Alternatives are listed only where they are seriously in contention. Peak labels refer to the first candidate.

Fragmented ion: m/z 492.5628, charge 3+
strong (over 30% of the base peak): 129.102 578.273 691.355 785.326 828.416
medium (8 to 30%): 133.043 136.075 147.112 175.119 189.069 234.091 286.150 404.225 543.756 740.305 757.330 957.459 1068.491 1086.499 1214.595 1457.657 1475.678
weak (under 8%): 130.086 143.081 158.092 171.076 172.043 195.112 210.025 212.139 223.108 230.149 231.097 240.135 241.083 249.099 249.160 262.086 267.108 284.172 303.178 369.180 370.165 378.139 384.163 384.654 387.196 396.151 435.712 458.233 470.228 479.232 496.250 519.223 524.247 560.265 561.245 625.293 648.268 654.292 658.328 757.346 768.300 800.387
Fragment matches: 175.119 -> y(1)+ +R, 303.178 -> y(2)+ +Q, 404.225 -> y(3)+ +T, 578.273 -> y(4)+ +C(+71.04), 691.355 -> y(5)+ +L, 828.416 -> y(6)+ +H, 957.459 -> y(7)+ +E, 479.232 -> y(7)++, 1086.499 -> y(8)+ +E, 543.756 -> y(8)++, 1214.595 -> y(9)+ +K, 658.328 -> y(10)++ +T, 262.086 -> b(2)+ +C(+57.02)T, 519.223 -> b(4)+ +KE, 648.268 -> b(5)+ +E, 785.326 -> b(6)+ +H, 158.092 -> y(1)-NH3+, 286.150 -> y(2)-NH3+, 387.196 -> y(3)-NH3+, 560.265 -> y(4)-H2O+, 561.245 -> y(4)-NH3+, 470.228 -> y(7)-H2O++, 1068.491 -> y(8)-H2O+, 768.300 -> b(6)-NH3+, 384.163 -> b(6)-H2O++, 384.654 -> b(6)-NH3++, 133.043 -> a(1)+, 234.091 -> a(2)+, 757.330 -> a(6)+, 1475.678 -> p+, 212.139 -> internal TK-H2O, 230.149 -> internal TK, 249.099 -> internal EH-H2O, 267.108 -> internal EH, 378.139 -> internal EEH-H2O, 396.151 -> internal EEH, 524.247 -> internal KEEH
Suggested sequence: C(+57.02)TKEEHLC(+71.04)TQR (90%)
Mods: carbamidomethylation on C1 and propionamide on C8; Elemental formula: C58H98N20O21S2; Mass error: +0.6 ppm; Cleavages seen: 10 of 10; Neutral mass: 1474.667 Da; Residues whose order the peaks leave open: none

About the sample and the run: The study covers Homo sapiens and Mus musculus. Experimental condition: material: testis lysate; treatment: anti-WSB2 pull-down. The proteins underwent trypsin digestion. Instrument: Orbitrap Fusion Lumos. Peaks come from MaxQuant's processed lists, in which most multiply charged fragments are given as 1+.